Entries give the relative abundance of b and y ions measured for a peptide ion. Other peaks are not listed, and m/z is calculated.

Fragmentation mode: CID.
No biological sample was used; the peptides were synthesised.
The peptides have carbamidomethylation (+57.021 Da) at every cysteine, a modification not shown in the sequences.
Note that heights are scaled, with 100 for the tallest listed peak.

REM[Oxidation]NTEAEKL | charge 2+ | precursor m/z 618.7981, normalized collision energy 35
ion 977.399: 100 b8
ion 848.357: 33 b7
ion 777.320: 30 b6
ion 260.197: 15 y2
ion 460.277: 12 y4
ion 553.251: 6 b9++
ion 648.277: 5 b5
ion 389.163: 5 b6++
ion 389.239: 5 y3
ion 547.229: 4 b4
ion 1105.494: 3 b9
ion 433.186: 2 b3
ion 589.319: 2 y5
ion 286.151: 1 b2
ion 424.682: 1 b7++
ion 489.203: 1 b8++
ion 324.642: 1 b5++
ion 690.367: 1 y6
ion 951.445: 1 y8
ion 1080.488: 1 y9
ion 804.410: 1 y7
ion 476.226: 1 y8++

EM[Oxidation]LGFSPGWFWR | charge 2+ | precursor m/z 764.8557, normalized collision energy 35
ion 848.420: 100 y6
ion 935.452: 67 y7
ion 508.267: 26 y3
ion 1139.542: 16 y9
ion 1252.626: 12 y10
ion 681.291: 11 b6
ion 1082.521: 10 y8
ion 1021.445: 9 b9
ion 594.259: 8 b5
ion 361.198: 7 y2
ion 751.367: 6 y5
ion 626.817: 6 y10++
ion 694.346: 4 y4
ion 835.365: 3 b8
ion 1354.593: 3 b11
ion 700.334: 3 y11++
ion 1168.513: 2 b10
ion 277.085: 2 b2
ion 447.191: 2 b4
ion 390.169: 1 b3
ion 778.344: 1 b7
ion 570.275: 1 y9++
ion 541.764: 1 y8++
ion 468.230: 1 y7++
ion 1399.662: 1 y11

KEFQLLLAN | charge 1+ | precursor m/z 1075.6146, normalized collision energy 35
ion 943.561: 100 b8
ion 872.524: 72 b7
ion 759.440: 30 b6
ion 646.356: 10 b5
ion 533.272: 2 b4
ion 405.213: 2 b3
ion 818.477: 1 y7
ion 671.409: 1 y6
ion 947.520: 1 y8
ion 543.350: 1 y5
ion 430.266: 1 y4
ion 317.182: 1 y3